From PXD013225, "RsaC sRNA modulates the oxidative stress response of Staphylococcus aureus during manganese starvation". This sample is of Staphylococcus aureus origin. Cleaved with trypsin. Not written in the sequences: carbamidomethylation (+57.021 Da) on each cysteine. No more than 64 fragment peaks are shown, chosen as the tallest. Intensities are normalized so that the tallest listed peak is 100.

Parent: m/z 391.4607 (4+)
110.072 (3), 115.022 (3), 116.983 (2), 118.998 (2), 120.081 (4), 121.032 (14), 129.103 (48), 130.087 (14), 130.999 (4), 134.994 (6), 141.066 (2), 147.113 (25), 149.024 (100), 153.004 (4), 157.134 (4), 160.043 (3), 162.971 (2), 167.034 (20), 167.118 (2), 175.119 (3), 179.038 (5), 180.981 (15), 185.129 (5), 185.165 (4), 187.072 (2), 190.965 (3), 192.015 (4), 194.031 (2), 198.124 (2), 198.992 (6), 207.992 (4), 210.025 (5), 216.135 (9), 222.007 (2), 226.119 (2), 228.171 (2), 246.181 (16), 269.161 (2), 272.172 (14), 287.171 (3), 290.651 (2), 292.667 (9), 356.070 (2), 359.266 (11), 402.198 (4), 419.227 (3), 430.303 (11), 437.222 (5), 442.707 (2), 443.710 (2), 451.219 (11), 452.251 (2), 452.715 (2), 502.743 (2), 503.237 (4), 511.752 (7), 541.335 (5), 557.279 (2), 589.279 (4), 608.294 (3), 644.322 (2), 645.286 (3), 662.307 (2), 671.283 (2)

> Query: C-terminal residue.
The residue is lysine (K).

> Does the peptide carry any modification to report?
No, none to report.

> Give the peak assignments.
y1-H2O	129.103
y1-NH3	130.087
y1	147.113
b2-H2O	198.124
b2	216.135
y2-H2O	228.171
y2	246.181
b3-H2O	269.161
b3	287.171
y3	359.266
b4	402.198
y4	430.303
b8-H2O++	443.710
b8++	452.715
b9++	503.237
y5-NH3	541.335
b6	645.286

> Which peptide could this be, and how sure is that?
  SKADQDKMTQALVK (0.99)

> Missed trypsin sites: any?
Yes, 2: after K2 and K7.